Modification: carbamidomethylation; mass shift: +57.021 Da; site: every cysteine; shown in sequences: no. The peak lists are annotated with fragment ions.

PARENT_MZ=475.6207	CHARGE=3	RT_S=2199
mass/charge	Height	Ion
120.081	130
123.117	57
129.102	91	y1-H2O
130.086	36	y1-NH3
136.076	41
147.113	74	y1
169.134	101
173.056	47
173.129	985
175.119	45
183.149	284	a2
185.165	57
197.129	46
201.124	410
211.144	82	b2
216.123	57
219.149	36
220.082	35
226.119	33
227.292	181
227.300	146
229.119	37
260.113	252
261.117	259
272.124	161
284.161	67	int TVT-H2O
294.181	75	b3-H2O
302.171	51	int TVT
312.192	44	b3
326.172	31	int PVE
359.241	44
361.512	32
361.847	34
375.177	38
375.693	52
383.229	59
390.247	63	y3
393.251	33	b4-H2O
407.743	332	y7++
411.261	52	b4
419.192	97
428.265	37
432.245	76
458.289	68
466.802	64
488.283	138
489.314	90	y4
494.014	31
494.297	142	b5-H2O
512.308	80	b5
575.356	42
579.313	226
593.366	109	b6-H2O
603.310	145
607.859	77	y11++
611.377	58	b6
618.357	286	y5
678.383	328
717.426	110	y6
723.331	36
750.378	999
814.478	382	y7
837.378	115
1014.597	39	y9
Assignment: PITVTVPVEVSRK (99%)
Modifications: none; Formula: C64H113N17O19; Theoretical neutral mass: 1423.8399 Da; Share of listed intensity explained: 32%; Observed mass: 1423.840 Da; Stretches of unproven order: P1-I2, S11-R12

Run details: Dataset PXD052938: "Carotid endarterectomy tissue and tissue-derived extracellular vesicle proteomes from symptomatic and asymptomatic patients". Organism of origin: Homo sapiens. Tissue was pulverised and extracted in RIPA buffer. EVs were isolated by collagenase digestion, size exclusion chromatography and density gradient ultracentrifugation. Digestion used the PreOmics iST kit (Lys-C/trypsin). Label-free LC-MS/MS was run on an Orbitrap Exploris 480. The proteins were cleaved with trypsin. The measurements used Orbitrap Exploris 480 as the mass spectrometer and HCD for fragmentation.